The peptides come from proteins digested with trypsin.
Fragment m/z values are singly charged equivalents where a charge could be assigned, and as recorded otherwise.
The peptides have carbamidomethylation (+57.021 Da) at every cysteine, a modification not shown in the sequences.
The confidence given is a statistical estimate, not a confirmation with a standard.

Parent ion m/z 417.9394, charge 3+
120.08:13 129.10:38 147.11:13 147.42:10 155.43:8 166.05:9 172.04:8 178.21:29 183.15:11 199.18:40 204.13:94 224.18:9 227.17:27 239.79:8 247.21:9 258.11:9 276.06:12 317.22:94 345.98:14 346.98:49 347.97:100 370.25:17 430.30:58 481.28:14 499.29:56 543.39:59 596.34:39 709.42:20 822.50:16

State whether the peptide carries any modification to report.
No reportable modification.

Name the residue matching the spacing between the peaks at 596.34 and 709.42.
The residue matching the gap of 113.08 is leucine or isoleucine (L/I), residue mass 113.08.

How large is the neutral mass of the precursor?
Evaluating 3 × (m/z − 1.00728) gives 1250.796 Da.

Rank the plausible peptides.
KLQEPILLLGK - 99%

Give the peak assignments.
147.11 [y1]; 204.13 [y2]; 317.22 [y3]; 430.30 [y4]; 543.39 [y5]; 370.25 [b3]; 499.29 [b4]; 596.34 [b5]; 709.42 [b6]; 822.50 [b7]; 129.10 [y1-H2O]; 224.18 [b2-H2O]; 481.28 [b4-H2O]; 199.18 [internal-IL-CO]; 227.17 [internal-IL]; 258.11 [internal-QE]

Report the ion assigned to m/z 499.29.
m/z 499.29 = b4; the first 4 residues (KLQE), charge 1+.

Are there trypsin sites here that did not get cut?
missed=1; after K1.